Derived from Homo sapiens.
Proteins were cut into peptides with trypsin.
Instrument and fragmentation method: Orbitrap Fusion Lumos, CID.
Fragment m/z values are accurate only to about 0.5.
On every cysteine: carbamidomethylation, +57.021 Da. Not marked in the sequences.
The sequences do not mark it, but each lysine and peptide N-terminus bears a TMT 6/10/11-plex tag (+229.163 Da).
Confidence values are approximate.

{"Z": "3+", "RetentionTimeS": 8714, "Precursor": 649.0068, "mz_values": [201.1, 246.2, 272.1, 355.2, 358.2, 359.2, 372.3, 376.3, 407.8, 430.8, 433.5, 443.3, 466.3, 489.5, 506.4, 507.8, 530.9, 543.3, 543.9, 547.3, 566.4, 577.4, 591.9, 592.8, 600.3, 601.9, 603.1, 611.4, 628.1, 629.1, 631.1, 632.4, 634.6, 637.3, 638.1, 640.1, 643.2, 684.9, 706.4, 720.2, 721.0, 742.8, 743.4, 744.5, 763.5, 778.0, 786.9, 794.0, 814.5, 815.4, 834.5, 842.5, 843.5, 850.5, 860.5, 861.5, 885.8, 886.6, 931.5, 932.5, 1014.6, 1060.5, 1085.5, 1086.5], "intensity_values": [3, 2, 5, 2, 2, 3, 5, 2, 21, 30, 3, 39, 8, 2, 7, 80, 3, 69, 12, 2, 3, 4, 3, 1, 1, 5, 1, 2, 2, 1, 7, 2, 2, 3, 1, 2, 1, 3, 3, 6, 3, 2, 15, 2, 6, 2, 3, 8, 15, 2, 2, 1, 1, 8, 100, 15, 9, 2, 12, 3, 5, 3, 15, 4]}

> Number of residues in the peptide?
The peptide has 17 residues.

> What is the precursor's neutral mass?
1943.999 Da, where the mass equals 3 times (m/z − 1.00728).

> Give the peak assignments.
359.2 = y3, 506.4 = y4, 577.4 = y5, 706.4 = y6, 763.5 = y7, 860.5 = y8, 430.8 = y8^2, 931.5 = y9, 466.3 = y9^2, 1060.5 = y10, 530.9 = y10^2, 566.4 = y11^2, 601.9 = y12^2, 547.3 = b3, 743.4 = b5, 814.5 = b6, 407.8 = b6^2, 443.3 = b7^2, 1014.6 = b8, 507.8 = b8^2, 1085.5 = b9, 543.3 = b9^2, 591.9 = b10^2, 684.9 = b12^2, 794.0 = b14^2, 850.5 = b15^2, 885.8 = b16^2, 744.5 = b5 M+1, 815.4 = b6 M+1, 861.5 = y8 M+1, 932.5 = y9 M+1, 1086.5 = b9 M+1

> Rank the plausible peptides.
AMDPVAAEAPGEAFLAR
Estimated confidence: firm

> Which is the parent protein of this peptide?
Serine/threonine-protein kinase 35 (STK35, Q8TDR2), residues 172 to 188.

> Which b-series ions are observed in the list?
b3, b5, b6, b7, b8, b9, b10, b12, b14, b15 and b16.

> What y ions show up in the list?
y3, y4, y5, y6, y7, y8, y9, y10, y11 and y12.

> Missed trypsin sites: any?
Count: 0.